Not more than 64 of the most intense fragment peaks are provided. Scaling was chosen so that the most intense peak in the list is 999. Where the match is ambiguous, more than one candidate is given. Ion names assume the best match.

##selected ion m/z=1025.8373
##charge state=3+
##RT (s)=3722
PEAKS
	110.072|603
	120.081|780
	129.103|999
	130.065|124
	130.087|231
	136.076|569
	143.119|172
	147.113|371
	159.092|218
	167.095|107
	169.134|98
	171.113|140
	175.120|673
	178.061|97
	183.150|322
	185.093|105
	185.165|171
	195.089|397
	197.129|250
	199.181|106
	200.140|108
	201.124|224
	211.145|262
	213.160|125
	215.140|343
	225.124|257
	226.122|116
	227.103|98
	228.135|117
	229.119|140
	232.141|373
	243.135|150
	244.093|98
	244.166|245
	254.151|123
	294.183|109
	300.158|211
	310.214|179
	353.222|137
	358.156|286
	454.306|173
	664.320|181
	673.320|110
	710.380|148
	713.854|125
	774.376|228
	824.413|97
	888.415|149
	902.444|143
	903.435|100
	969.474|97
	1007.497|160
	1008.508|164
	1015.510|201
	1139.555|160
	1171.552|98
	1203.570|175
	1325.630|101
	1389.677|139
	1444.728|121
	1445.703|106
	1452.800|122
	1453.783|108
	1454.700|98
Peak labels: 175.120 [y(1)] | 774.376 [y(6)] | 888.415 [y(7)] | 1203.570 [y(10)] | 1389.677 [y(12)] | 1445.703 [y(25)++] | 902.444 [b(8)] | 1015.510 [b(9)] | 673.320 [b(12)++] | 1444.728 [b(13)] | 710.380 [y(6)-CH4SO] | 664.320 [b(12)-H2O++] | 713.854 [b(13)-H2O++] | 110.072 [imm(H)] | 120.081 [imm(F)] | 136.076 [imm(Y)]
Matches: {"KGHSYSEIINESVIESVDSLNPFM(+15.99)HAR": "fairly confident"}
Formula: C133H207N37O45S
Calculated monoisotopic mass: 3074.4767 Da
Error: +4.3 ppm
Measured neutral mass: 3074.490 Da

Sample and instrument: enzyme=trypsin. Fragmentation = HCD.